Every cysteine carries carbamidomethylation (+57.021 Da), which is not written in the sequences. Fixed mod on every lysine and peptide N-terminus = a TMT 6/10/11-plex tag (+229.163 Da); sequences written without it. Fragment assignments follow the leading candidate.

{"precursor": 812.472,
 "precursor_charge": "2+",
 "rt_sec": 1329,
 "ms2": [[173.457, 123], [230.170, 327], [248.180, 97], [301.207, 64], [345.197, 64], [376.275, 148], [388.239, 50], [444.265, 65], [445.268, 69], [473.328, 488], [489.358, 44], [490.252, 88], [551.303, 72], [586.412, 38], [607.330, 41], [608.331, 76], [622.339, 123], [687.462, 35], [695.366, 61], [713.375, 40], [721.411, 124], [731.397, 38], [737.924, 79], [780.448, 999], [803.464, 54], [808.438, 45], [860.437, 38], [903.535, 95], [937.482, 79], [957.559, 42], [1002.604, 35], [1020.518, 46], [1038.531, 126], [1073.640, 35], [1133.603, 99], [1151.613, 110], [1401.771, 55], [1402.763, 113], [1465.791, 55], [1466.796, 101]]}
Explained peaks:
230.170 → tag ion
301.207 → b1
376.275 → y1
388.239 → b2
473.328 → y2
551.303 → b3
586.412 → y3
622.339 → b4
687.462 → y4
721.411 → b5
780.448 → a6
803.464 → prec-18(2+)
808.438 → b6
903.535 → y6
937.482 → b7
1002.604 → y7
1020.518 → b8-18
1038.531 → b8
1073.640 → y8
1133.603 → b9-18
1151.613 → b9
Top candidate: ASYAVSETIPK
P(correct): 99%
Close rivals: none found
Theoretical neutral mass: 1622.9285 Da
Explained intensity: 71%
Protein: Xaa-Pro aminopeptidase 1 (XPNPEP1, Q9NQW7)
Protein positions: 294-304
Neutral mass: 1622.929 Da

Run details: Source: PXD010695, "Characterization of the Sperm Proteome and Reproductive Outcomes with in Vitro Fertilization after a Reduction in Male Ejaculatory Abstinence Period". Sample from Homo sapiens. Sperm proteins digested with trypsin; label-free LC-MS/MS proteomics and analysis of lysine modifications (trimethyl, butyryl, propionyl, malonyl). Recorded for this sample: material: sperm from semen; clinical group: normal. Enzyme: trypsin. Measured on Orbitrap Fusion (HCD).